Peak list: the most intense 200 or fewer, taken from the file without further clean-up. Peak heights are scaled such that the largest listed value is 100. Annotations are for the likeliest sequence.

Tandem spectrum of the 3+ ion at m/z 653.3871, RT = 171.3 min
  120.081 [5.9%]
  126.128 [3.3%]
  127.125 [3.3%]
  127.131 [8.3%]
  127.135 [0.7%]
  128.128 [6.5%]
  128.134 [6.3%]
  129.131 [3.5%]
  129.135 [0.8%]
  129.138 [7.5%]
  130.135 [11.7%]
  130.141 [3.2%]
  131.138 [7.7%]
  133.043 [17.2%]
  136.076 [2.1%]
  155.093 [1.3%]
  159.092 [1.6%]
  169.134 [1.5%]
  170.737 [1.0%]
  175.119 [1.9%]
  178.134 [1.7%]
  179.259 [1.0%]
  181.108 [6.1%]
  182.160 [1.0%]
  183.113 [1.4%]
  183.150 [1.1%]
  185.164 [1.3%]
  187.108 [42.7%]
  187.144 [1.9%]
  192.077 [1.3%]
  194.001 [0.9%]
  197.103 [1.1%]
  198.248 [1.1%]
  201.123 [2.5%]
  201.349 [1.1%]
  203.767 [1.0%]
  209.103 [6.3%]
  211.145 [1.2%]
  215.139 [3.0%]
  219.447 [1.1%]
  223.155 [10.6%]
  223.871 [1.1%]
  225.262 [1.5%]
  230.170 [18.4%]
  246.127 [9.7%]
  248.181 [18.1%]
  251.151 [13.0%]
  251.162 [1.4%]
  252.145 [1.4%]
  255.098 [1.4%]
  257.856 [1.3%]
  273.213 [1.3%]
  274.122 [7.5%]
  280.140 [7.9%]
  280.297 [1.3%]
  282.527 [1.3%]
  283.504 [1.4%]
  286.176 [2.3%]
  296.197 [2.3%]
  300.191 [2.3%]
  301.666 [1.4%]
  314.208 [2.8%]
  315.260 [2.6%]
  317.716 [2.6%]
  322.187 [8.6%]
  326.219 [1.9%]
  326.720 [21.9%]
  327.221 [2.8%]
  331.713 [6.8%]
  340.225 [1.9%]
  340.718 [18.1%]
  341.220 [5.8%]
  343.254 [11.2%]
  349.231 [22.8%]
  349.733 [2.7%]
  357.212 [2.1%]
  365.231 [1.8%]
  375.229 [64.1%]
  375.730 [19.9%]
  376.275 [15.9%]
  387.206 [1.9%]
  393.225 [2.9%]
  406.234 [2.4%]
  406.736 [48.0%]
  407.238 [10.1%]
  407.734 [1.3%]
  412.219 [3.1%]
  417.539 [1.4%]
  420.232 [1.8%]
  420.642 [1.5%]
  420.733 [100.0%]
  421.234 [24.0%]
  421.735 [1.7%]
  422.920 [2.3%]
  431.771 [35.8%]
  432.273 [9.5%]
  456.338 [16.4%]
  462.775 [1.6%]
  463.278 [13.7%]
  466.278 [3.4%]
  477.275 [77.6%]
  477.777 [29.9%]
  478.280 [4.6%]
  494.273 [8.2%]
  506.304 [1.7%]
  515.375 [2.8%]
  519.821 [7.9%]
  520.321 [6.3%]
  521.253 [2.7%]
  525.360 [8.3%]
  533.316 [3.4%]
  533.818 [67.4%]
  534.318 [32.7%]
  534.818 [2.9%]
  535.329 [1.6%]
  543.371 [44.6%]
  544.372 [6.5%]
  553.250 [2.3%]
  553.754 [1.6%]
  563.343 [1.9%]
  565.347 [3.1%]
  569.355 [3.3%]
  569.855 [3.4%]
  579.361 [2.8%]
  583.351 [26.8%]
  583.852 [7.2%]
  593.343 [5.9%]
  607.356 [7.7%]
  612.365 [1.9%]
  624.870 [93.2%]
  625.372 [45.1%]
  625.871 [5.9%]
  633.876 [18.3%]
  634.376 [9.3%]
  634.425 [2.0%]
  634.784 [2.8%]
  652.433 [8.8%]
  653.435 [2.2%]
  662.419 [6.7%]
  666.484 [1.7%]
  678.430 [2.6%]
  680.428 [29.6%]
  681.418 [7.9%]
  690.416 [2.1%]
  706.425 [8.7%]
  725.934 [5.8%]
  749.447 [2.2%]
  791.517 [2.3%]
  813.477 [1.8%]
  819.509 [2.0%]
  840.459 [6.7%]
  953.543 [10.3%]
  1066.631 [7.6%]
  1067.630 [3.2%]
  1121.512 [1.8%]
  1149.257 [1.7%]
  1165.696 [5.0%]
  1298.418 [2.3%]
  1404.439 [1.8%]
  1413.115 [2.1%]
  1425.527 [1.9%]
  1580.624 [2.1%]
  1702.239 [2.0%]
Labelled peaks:
- 187.108: y2
- 300.191: y3
- 343.254: b1
- 456.338: b2
- 543.371: b3
- 680.428: b4
- 340.718: b4(2+)
- 840.459: b5
- 420.733: b5(2+)
- 953.543: b6
- 477.275: b6(2+)
- 1066.631: b7
- 533.818: b7(2+)
- 1165.696: b8
- 583.351: b8(2+)
- 633.876: b9(2+)
- 690.416: b10(2+)
- 725.934: b11(2+)
- 525.360: b3-H2O
- 662.419: b4-H2O
- 331.713: b4-H2O(2+)
- 624.870: b9-H2O(2+)
- 681.418: b10-H2O(2+)
- 315.260: a1
- 515.375: a3
- 652.433: a4
- 181.108: internal AH-CO
- 183.113: internal LS-H2O
- 183.150: internal LP-CO
- 187.144: internal TL-CO
- 201.123: internal LS
- 209.103: internal AH
- 211.145: internal LP
- 215.139: internal TL
- 223.155: internal HL-CO
- 246.127: internal C[+57.0215]L-CO
- 251.151: internal HL
- 274.122: internal C[+57.0215]L
- 280.140: internal AAH
- 286.176: internal TLA
- 296.197: internal LVT-H2O
- 314.208: internal LVT
- 322.187: internal AHL
- 357.212: internal TLAA
- 387.206: internal C[+57.0215]LL
- 393.225: internal LAAH
- 133.043: imm C(cam)
- 230.170: whole tag
- 126.128: reporter
- 127.125: reporter
- 127.131: reporter
- 127.135: reporter
- 128.128: reporter
- 128.134: reporter
- 129.131: reporter
- 129.135: reporter
- 129.138: reporter
- 130.135: reporter
- 130.141: reporter
- 131.138: reporter
- 341.220: b4(2+) M+1
- 421.234: b5(2+) M+1
- 421.735: b5(2+) M+2
- 477.777: b6(2+) M+1
- 478.280: b6(2+) M+2
- 534.318: b7(2+) M+1
- 534.818: b7(2+) M+2
- 544.372: b3 M+1
- 583.852: b8(2+) M+1
- 625.372: b9-H2O(2+) M+1
- 625.871: b9-H2O(2+) M+2
- 634.376: b9(2+) M+1
- 653.435: a4 M+1
- 1067.630: b7 M+1
Likeliest peptide: [+229.1629]-LLSHC[+57.0215]LLVTLAAHLPA
Assignment confidence: 0.99
Alternative assignments: none
Modified residues: a TMT 6/10/11-plex tag on the N-terminus and carbamidomethylation on C5
Molecular formula: C87[13C]4H153N22[15N]O22S
Precursor error: +0.5 ppm
Explained intensity: 68%
Bonds covered: 13 of 15
Protein's organism: Homo sapiens
Observed mass: 1957.139 Da
Order not fixed by the main ion series: A12-H13, P15-A16

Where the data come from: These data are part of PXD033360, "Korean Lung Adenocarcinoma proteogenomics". The analysed material came from Homo sapiens. Recorded for this sample: material: lung tissue; clinical group: never-smoker lung adenocarcinoma without EGFR or ALK alteration; extract: tryptic peptides, high-pH reversed-phase fraction, global proteome; fraction: 16. Digestion was done with trypsin. Instrument: Q Exactive; fragmentation: HCD.